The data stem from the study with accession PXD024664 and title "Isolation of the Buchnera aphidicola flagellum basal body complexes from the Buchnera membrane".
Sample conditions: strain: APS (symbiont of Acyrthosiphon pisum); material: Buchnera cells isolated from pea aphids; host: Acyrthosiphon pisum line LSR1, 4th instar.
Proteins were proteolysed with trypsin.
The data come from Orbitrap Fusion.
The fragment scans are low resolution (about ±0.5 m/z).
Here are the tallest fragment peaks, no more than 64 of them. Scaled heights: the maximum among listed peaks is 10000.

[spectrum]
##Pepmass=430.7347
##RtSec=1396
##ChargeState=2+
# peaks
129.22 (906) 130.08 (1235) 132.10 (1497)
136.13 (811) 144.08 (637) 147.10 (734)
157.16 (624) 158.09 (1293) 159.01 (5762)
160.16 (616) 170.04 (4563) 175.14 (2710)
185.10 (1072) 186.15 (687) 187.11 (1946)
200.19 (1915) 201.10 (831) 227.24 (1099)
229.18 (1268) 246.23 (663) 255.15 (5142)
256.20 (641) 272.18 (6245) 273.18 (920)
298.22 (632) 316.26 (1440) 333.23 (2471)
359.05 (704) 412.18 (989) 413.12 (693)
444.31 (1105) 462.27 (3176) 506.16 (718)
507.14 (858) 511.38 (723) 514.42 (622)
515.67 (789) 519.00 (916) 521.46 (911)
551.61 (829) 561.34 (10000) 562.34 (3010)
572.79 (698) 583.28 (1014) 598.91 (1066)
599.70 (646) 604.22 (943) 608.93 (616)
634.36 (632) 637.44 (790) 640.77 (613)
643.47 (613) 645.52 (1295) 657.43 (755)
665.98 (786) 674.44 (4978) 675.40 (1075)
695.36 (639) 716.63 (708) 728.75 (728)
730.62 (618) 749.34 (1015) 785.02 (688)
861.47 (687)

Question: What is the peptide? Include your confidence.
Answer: WIVESAR
ID confidence: firm

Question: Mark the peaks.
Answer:
561.34,y5
272.18,a2
674.44,y6
462.27,y4
562.34,y5+i
175.14,y1
333.23,y3
316.26,y3-NH3
158.09,y1-NH3
229.18,y2-NH3
675.40,y6+i
657.43,y6-NH3
246.23,y2
157.16,y1-H2O

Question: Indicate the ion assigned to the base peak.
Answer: The signal at m/z 561.34 is annotated y5: the last 5 residues (VESAR), charge 1+.